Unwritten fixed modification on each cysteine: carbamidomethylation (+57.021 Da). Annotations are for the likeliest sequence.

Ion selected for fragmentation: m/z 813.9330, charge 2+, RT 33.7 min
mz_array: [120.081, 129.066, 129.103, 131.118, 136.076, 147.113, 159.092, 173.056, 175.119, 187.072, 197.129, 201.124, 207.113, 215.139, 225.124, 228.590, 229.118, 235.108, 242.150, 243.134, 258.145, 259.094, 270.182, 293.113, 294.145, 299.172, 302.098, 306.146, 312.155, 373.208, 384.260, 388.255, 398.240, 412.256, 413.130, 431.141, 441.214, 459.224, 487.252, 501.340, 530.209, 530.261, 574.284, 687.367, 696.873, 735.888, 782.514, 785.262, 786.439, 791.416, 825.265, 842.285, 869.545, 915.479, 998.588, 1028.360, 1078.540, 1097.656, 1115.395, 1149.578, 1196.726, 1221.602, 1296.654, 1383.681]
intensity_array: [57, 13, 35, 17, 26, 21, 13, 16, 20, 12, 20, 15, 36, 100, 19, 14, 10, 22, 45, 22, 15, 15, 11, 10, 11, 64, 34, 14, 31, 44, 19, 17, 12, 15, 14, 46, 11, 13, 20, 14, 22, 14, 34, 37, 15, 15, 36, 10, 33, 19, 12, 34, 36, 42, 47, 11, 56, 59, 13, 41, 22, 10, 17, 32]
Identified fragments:
- y1-18, 129.103
- y1, 147.113
- b2, 173.056
- y2-17, 258.145
- b3, 302.098
- y3, 388.255
- b4-18, 413.130
- b4, 431.141
- y4, 501.340
- b5, 530.209
- y7, 782.514
- y8, 869.545
- y9, 998.588
- y10, 1097.656
- y11, 1196.726
- b12-18, 1221.602
Peptide candidates: {"DGEEVVESPALLLQK": 0.99}
Mods: none
Backbone bonds with an ion: 10 of 14
From protein: Obscurin-like protein 1 (OBSL1, O75147)
Position in protein: 934-948
Protein's organism: Homo sapiens
Precursor neutral mass: 1625.851 Da
Stretches of unproven order: D1-G2, P9-L11, L13-Q14

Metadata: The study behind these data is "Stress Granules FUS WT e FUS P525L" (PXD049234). Sample source (organism): Homo sapiens. Sample conditions: material: stress granule immunoprecipitate; genotype: FUS wild type; treatment: anti-GFP pull-down (GFP-G3BP1); stress: sodium arsenite 0.5 mM. Proteolytic enzyme: trypsin. MS2 spectra: HCD, acquired on Orbitrap Exploris 480.